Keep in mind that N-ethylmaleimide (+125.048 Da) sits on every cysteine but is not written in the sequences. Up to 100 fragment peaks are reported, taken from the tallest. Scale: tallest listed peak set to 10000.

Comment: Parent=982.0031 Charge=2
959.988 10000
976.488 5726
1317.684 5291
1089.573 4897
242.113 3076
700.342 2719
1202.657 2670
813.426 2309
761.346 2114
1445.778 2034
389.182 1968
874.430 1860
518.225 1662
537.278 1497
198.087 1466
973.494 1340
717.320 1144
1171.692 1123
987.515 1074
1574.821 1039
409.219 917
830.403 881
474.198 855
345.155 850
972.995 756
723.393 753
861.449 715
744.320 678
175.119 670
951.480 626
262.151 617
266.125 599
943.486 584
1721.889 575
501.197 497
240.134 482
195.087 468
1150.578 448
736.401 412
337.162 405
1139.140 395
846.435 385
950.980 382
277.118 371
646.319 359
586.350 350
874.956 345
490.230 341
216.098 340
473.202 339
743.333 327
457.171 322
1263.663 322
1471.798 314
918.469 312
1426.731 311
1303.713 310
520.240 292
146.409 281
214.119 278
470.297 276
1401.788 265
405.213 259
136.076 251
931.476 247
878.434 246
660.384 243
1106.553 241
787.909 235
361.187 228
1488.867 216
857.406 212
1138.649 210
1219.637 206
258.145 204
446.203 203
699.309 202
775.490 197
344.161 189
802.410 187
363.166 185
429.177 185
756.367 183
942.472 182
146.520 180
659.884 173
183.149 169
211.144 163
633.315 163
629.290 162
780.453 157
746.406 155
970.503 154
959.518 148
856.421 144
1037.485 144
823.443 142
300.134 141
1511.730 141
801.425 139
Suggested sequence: (+26)-TNFEKDIIYLYQFSR
Est. probability: 85%
Competing matches: another sequence or form (15%)
Mods: an acetaldehyde adduct on the N-terminus
Calculated mass: 1961.9887 Da
Intensity explained: 67%
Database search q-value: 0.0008
From protein: Failed axon connections (fax, Q95RI5)
Protein positions: 99-113
Protein's organism: Drosophila melanogaster
Neutral mass: 1961.992 Da
Explained peaks: 976.488 (y7), 1317.684 (y10), 1089.573 (y8), 242.113 (b2), 700.342 (y5), 1202.657 (y9), 813.426 (y6), 761.346 (b6), 1445.778 (y11), 389.182 (b3), 874.430 (b7), 518.225 (b4), 537.278 (y4), 973.494 (p-NH3 2+), 987.515 (b8), 1574.821 (y12), 409.219 (y3), 345.155 (int(QFS-H2O)), 972.995 (p-H2O 2+), 723.393 (y11 2+), 861.449 (y13 2+), 744.320 (b6-NH3), 175.119 (y1), 262.151 (y2), 1721.889 (y13), 501.197 (b4-NH3), 240.134 (int(EK-H2O)), 1150.578 (b9), 846.435 (a7), 277.118 (int(FE)), 646.319 (b5), 490.230 (a4), 743.333 (b6-H2O), 1263.663 (b10), 918.469 (y14 2+), 1426.731 (b11), 520.240 (int(FEKD)), 214.119 (a2), 470.297 (int(KDII)), 405.213 (int(FEK)), 136.076 (Y immonium), 787.909 (y12 2+), 361.187 (a3), 857.406 (b7-NH3), 258.145 (int(EK)), 363.166 (int(QFS)), 629.290 (b5-NH3), 959.518 (a8), 856.421 (b7-H2O)

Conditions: Species of origin: Drosophila melanogaster. The sample: strain: S2R+; material: cells; silac mix: Hakai knockdown (heavy) vs lacZ control knockdown (light), forward. The sample was digested using trypsin. Precursors were fragmented using HCD; instrument: Q Exactive Plus.